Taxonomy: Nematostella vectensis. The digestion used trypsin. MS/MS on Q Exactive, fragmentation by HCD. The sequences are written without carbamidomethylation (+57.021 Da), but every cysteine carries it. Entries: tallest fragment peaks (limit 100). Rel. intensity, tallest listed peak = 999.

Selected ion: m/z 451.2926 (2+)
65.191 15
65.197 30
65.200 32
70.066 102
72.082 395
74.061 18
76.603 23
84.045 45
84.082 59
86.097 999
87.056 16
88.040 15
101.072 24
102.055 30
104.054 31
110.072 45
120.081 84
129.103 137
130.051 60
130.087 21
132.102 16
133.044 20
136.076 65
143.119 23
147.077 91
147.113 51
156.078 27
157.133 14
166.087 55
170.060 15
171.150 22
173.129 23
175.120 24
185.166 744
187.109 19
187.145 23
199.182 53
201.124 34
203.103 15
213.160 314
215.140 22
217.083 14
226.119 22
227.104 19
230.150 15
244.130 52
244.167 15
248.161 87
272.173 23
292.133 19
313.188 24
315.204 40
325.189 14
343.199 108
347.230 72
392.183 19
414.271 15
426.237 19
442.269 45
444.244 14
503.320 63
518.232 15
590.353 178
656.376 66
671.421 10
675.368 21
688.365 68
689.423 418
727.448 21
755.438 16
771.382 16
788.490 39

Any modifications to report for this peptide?
Negative.

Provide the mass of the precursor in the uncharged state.
900.571 Da, the result of (m/z minus 1.00728) times 2.

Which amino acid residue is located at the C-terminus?
Lysine, i.e. K.

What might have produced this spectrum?
LVVSGVVTK (0.99)

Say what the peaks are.
- imm. V, 72.082
- imm. T, 74.061
- imm. K-NH3, 84.082
- imm. L/I, 86.097
- y1-H2O+, 129.103
- y1-NH3+, 130.087
- y1+, 147.113
- internal-VT-CO, 173.129
- a2+, 185.166
- internal-VS, 187.109
- internal-VT, 201.124
- b2+, 213.160
- y4-NH3++, 215.140
- internal-VSG-H2O, 226.119
- y2-H2O+, 230.150
- internal-VSG, 244.130
- y2+, 248.161
- internal-VVSG, 343.199
- y3+, 347.230
- y5+, 503.320
- y6+, 590.353
- y7+, 689.423
- y8+, 788.490

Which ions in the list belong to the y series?
y1, y2, y3, y5, y6, y7 and y8.

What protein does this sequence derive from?
Death-associated protein 1 (NEMVEDRAFT_v1g82268, A7RHN6), residues 1 to 9.

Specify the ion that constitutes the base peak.
m/z 86.097 is identified as imm. L/I, representing the immonium ion of leucine or isoleucine.